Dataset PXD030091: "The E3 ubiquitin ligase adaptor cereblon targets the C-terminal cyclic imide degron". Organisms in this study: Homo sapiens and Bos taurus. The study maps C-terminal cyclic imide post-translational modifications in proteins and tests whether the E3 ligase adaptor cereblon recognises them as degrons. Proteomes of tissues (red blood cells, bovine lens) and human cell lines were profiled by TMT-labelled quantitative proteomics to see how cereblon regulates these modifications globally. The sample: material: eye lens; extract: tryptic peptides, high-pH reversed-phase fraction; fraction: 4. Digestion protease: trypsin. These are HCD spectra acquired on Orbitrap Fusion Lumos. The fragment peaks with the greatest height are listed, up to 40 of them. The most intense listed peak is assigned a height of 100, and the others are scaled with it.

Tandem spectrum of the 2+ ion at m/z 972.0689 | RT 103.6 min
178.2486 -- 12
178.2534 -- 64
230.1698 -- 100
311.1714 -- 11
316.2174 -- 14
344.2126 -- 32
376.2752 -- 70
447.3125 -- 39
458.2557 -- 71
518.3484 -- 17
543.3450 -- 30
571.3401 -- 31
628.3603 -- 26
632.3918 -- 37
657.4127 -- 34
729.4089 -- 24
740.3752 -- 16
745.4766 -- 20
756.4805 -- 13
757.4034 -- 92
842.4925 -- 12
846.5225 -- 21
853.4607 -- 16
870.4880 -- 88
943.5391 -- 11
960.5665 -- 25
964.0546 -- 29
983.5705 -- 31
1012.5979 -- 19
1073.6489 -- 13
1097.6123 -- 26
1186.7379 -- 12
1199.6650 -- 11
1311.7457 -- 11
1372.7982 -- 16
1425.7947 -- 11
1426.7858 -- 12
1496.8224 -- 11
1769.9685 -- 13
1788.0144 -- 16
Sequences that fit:
1. [TMT6plex]-NNLGELINTLNAAK[TMT6plex], near certain
Molecular formula: C79[13C]8H149N21[15N]2O26
Calculated mass: 1942.1253 Da
Explained intensity: 81%
Cleavages seen: 13 of 13
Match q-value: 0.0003
Neutral mass: 1942.123 Da
Fragment matches: 230.1698 = intact tag; 316.2174 = a_1; 344.2126 = b_1; 376.2752 = y_1; 447.3125 = y_2; 458.2557 = b_2; 518.3484 = y_3; 543.3450 = a_3; 571.3401 = b_3; 628.3603 = b_4; 632.3918 = y_4; 729.4089 = a_5; 740.3752 = b_5-NH3; 745.4766 = y_5; 757.4034 = b_5; 842.4925 = a_6; 846.5225 = y_6; 853.4607 = b_6-NH3; 870.4880 = b_6; 943.5391 = y_7-NH3; 960.5665 = y_7; 983.5705 = b_7; 1073.6489 = y_8; 1097.6123 = b_8; 1186.7379 = y_9; 1311.7457 = b_10; 1372.7982 = y_11; 1425.7947 = b_11; 1426.7858 = b_11 M+1; 1496.8224 = b_12